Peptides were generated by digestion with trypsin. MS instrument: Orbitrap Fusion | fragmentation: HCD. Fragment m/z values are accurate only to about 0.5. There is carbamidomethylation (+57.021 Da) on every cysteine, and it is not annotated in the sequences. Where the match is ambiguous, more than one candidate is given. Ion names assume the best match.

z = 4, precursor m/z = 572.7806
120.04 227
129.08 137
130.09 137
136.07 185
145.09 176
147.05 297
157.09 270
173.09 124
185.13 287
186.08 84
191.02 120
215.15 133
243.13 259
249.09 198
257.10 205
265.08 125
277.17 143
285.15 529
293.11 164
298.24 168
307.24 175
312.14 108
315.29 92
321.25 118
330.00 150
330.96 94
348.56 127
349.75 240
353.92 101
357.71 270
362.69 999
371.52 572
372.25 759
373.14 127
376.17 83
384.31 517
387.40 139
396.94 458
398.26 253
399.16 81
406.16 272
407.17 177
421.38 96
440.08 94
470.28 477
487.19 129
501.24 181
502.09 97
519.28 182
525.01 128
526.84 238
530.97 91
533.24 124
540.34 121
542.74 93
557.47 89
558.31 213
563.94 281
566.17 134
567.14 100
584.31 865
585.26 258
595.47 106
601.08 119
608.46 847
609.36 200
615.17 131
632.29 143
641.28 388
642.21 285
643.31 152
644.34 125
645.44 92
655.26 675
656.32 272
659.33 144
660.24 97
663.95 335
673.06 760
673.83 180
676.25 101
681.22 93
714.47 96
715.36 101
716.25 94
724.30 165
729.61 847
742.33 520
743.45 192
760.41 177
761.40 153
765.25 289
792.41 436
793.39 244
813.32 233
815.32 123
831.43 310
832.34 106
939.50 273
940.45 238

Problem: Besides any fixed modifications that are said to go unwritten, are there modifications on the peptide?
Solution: No modifications to list.

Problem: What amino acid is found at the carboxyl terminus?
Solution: That is lysine (K).

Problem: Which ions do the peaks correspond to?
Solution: {"147.05": "y1 +K", "315.29": "y3 +PA", "372.25": "y4 +G", "487.19": "y5 +D", "584.31": "y6 +P", "655.26": "y7 +A", "792.41": "y8 +H", "396.94": "y8++", "939.50": "y9 +F", "526.84": "y10++ +L", "608.46": "y11++ +Y", "673.06": "y12++ +E", "729.61": "y13++ +L", "285.15": "b2 +HF", "501.24": "b4 +TD", "558.31": "b5 +G", "659.33": "b6 +T", "760.41": "b7 +T", "831.43": "b8 +A", "129.08": "y1-H2O", "130.09": "y1-NH3", "641.28": "b6-H2O", "742.33": "b7-H2O", "813.32": "b8-H2O", "257.10": "a2", "470.28": "y9++ or y5-NH3", "120.04": "F immonium", "136.07": "Y immonium", "373.14": "y4 isotope", "585.26": "y6 isotope", "656.32": "y7 isotope", "743.45": "b7-H2O isotope", "793.39": "y8 isotope", "832.34": "b8 isotope"}

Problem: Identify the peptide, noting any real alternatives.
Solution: HFTDGTTALEYLFHAPDGPAK - firm, 99%

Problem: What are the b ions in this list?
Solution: b2, b4, b5, b6, b7 and b8.